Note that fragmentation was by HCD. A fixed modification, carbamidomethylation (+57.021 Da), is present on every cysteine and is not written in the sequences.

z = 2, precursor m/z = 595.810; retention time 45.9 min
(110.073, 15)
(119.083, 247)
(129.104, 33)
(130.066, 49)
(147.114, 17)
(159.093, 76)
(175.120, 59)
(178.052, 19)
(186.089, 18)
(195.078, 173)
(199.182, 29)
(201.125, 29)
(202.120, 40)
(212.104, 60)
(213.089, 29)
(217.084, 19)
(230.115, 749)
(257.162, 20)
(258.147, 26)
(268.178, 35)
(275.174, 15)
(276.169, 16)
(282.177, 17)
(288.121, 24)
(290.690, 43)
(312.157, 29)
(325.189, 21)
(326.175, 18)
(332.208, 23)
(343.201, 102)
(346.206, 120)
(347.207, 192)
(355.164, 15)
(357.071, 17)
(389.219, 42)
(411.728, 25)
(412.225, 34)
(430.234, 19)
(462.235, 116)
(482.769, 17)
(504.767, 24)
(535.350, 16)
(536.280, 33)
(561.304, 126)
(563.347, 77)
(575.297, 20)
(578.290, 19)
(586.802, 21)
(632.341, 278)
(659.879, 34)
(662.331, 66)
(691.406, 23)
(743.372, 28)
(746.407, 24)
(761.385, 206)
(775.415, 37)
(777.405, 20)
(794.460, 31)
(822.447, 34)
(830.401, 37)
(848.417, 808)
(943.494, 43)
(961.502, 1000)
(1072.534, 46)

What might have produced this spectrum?
* TQLSEAVDATR (0.90)

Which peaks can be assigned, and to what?
y1 = 175.120, internal LS = 201.125, a2 = 202.120, b2-H2O = 212.104, b2-NH3 = 213.089, internal SE = 217.084, b2 = 230.115, y2 = 276.169, internal SEA = 288.121, b3-H2O = 325.189, b3-NH3 = 326.175, b3 = 343.201, y3 = 347.207, b4-H2O = 412.225, b4 = 430.234, y4 = 462.235, y10-H2O++ = 536.280, y5 = 561.304, parent-H2O++ = 586.802, y6 = 632.341, y7-H2O = 743.372, y7 = 761.385, y8-H2O = 830.401, y8 = 848.417, y9-H2O = 943.494, y9 = 961.502, y10-NH3 = 1072.534

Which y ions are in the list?
y1, y2, y3, y4, y5, y6, y7, y8 and y9.

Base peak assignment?
m/z 961.502 is assigned as y9, that is, the last 9 residues (LSEAVDATR), charge 1+.